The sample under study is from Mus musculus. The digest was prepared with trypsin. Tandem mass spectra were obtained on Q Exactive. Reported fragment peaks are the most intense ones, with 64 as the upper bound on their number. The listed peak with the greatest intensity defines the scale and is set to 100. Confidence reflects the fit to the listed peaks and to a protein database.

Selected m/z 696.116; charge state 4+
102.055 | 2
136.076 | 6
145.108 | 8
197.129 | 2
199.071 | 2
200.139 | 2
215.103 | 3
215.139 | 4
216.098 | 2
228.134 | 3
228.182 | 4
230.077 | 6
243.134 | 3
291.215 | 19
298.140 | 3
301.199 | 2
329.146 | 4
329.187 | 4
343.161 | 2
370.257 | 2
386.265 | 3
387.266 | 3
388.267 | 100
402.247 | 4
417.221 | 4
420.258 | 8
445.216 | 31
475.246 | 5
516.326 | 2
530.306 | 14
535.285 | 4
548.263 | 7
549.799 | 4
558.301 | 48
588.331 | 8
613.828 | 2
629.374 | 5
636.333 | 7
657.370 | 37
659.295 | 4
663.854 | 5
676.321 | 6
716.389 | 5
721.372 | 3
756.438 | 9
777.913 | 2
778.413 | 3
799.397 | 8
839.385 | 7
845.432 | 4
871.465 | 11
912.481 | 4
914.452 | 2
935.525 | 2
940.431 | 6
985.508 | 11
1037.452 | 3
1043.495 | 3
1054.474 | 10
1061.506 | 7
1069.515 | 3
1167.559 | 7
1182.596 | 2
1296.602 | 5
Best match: [iTRAQ4plex]-N[Deamidated]GQLVVDNLEINTYQC[Carbamidomethyl]K[iTRAQ4plex]DPK[iTRAQ4plex]
ID confidence: good
Not ruled out: nothing close
Modified residues: an iTRAQ 4-plex tag on the N-terminus, deamidation on N1, carbamidomethylation on C16, an iTRAQ 4-plex tag on K17 and an iTRAQ 4-plex tag on K20; Monoisotopic mass: 2780.4380 Da; Backbone bonds with an ion: 12 of 19; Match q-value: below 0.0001; Protein match: Glyceraldehyde-3-phosphate dehydrogenase, testis-specific (Gapdhs, Q64467); Position in protein: 167-186; Species: Mus musculus; Order not shown by the fragments: N1-Q3, L9-E10, N12-T13, Y14-Q15, C16-D18
Peak assignments: 291.215 is y1 +K[iTRAQ4plex], 388.267 is y2 +P, 935.525 is y5 +C[Carbamidomethyl]K[iTRAQ4plex]D, 613.828 is y7(2+) +YQ, 721.372 is y9(2+) +NT, 777.913 is y10(2+) +I, 445.216 is b3 +[iTRAQ4plex]-N[Deamidated]GQ, 558.301 is b4 +L, 657.370 is b5 +V, 756.438 is b6 +V, 871.465 is b7 +D, 985.508 is b8 +N, 370.257 is y2-18, 417.221 is a3, 530.306 is a4, 629.374 is a5, 200.139 is int NL-28, 215.103 is int VD, 215.139 is int LE-28, 216.098 is int NT, 228.134 is int NL, 230.077 is int DN, 243.134 is int LE, 329.146 is int VDN, 343.161 is int DNL, 548.263 is int C[Carbamidomethyl]K[iTRAQ4plex]D, 676.321 is int QC[Carbamidomethyl]K[iTRAQ4plex]D, 102.055 is imm(E), 136.076 is imm(Y), 145.108 is whole tag, 778.413 is y10(2+) isotope